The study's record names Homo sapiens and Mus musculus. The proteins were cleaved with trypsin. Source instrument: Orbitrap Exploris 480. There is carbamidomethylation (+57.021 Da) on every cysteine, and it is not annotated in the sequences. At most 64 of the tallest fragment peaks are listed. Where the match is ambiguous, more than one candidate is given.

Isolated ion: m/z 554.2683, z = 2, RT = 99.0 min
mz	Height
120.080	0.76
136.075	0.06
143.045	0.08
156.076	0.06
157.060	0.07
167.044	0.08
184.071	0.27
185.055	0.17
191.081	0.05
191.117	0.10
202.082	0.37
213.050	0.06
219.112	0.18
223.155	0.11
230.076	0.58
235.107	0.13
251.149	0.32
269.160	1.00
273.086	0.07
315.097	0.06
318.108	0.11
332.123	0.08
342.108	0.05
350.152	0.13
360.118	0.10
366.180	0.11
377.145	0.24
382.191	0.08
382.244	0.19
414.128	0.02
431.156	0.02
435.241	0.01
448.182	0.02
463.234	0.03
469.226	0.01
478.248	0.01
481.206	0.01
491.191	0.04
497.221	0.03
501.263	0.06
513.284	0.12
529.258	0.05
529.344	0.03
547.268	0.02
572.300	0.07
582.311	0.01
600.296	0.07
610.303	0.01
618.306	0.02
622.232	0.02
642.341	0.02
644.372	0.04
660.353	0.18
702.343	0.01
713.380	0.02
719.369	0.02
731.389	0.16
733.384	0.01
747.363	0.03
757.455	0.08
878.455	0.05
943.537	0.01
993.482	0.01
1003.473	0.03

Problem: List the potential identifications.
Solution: NDFAFMLHL (high, 99%)

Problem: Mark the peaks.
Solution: y2 (269.160), y3 (382.244), y4 (513.284), y5 (660.353), y6 (731.389), y7 (878.455), y8 (993.482), b2 (230.076), b3 (377.145), b4 (448.182), y2-H2O (251.149), b2-NH3 (213.050), b3-NH3 (360.118), b4-NH3 (431.156), a2 (202.082), int FA-CO (191.117), int FA (219.112), int AFM (350.152), int FAF (366.180), int MLH (382.191), int AFML (463.234), int DFAF (481.206), int FAFM (497.221), int FMLH (529.258), immonium F (120.080)

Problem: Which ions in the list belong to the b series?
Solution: b2, b3 and b4.

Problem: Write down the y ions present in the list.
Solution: y2, y3, y4, y5, y6, y7 and y8.